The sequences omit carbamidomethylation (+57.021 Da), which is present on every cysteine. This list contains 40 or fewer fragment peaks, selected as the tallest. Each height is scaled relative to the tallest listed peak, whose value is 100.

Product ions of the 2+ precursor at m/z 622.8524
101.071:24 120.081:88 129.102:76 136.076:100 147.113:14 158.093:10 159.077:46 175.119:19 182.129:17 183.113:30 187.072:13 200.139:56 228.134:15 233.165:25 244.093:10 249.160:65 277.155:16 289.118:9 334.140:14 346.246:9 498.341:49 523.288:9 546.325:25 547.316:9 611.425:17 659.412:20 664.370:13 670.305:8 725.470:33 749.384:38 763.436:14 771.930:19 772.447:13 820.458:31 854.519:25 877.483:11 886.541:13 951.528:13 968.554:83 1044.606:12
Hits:
- YLNENLPILR | 0.99
Formula: C57H93N15O16; Matched intensity: 39%; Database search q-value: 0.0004; Observed mass: 1243.690 Da; Residues the ladder does not order: Y1-L2, P7-L9
Peak assignments:
136.076: immonium Y
158.093: y(1)-NH3
175.119: y(1)
249.160: a(2)
277.155: b(2)
498.341: y(4)
611.425: y(5)
725.470: y(6)
854.519: y(7)
951.528: y(8)-NH3
968.554: y(8)

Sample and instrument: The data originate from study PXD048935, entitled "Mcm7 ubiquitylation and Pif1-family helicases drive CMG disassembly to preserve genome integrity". The specimen is from Saccharomyces cerevisiae. The sample: strain: W303 background; material: cell extract immunoprecipitate; time: mid S-phase; extract: IgG immunoprecipitation, gel lane cut into 40 slices. Cleaved with trypsin. Spectrometer: Orbitrap Exploris 480.